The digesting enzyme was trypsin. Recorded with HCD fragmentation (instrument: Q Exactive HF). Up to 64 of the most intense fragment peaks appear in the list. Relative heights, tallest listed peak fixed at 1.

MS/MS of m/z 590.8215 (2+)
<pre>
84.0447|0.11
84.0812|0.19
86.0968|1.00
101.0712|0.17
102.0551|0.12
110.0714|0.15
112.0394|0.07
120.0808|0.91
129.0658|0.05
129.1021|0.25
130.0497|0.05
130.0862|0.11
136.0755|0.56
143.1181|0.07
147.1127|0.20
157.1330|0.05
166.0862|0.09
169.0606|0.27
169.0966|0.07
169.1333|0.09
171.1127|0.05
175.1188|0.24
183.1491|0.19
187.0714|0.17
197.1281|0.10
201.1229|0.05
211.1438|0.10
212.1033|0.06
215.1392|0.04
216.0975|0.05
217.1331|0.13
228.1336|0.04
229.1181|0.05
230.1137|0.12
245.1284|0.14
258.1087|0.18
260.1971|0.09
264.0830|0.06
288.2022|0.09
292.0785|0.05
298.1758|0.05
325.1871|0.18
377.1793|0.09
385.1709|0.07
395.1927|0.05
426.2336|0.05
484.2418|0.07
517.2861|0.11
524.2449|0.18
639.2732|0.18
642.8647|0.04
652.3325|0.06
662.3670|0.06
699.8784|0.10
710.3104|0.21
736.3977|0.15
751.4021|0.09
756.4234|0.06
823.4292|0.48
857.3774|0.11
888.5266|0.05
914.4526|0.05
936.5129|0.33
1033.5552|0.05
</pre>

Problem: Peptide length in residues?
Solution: Its length is 10 residues.

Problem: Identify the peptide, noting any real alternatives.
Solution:
1. FPLSGYVELR	99%

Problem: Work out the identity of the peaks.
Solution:
  86.0968 immonium L/I
  120.0808 immonium F
  136.0755 immonium Y
  823.4292 y7
  936.5129 y8
  175.1188 y1
  183.1491 internal PL-CO
  736.3977 y6
  245.1284 b2
  217.1331 a2
  102.0551 immonium E
  517.2861 y9 2+
  84.0447 immonium E-H2O
  211.1438 internal PL
  288.2022 y2
  201.1229 internal LS
  229.1181 internal VE
  298.1758 internal PLS

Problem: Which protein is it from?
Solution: NADH dehydrogenase [ubiquinone] iron-sulfur protein 3, mitochondrial (NDUFS3, O75489), residues 202 to 211.

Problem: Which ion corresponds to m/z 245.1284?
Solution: The m/z 245.1284 peak is b2, meaning the first 2 residues (FP), charge 1+.